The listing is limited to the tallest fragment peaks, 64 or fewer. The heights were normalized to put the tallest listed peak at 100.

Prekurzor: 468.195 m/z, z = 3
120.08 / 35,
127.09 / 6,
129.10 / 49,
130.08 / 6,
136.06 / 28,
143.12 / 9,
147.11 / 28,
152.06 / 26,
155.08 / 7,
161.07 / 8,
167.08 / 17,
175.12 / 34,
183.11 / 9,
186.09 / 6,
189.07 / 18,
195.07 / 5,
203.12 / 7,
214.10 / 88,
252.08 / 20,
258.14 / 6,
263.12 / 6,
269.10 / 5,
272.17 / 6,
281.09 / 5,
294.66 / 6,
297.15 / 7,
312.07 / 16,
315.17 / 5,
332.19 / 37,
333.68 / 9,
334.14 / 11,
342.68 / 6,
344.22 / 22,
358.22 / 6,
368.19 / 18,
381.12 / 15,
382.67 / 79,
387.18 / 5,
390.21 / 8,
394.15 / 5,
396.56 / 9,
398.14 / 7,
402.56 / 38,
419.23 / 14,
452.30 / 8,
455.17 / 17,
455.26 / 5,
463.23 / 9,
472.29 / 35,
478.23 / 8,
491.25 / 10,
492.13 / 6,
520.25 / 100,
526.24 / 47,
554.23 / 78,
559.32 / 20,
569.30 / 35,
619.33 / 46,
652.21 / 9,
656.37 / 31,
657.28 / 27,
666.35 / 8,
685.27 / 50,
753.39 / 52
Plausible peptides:
- MT(+79.97)GHT(+79.97)RSSLPR 85%
- something else 15%
Mods: phosphorylation on T2 and phosphorylation on T5
Matched intensity: 8%
Bond coverage: 5 of 10
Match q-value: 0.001
Protein's organism: Homo sapiens
Assigned peaks: 472.29 = y4+; 175.12 = y1+; 559.32 = y5+; 272.17 = y2+; 358.22 = y6++; 455.26 = y4-NH3+

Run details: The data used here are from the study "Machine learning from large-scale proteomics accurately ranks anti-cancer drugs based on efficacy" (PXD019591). Sample: Homo sapiens. Peptides were generated by digestion with trypsin. MS instrument: Q Exactive Plus.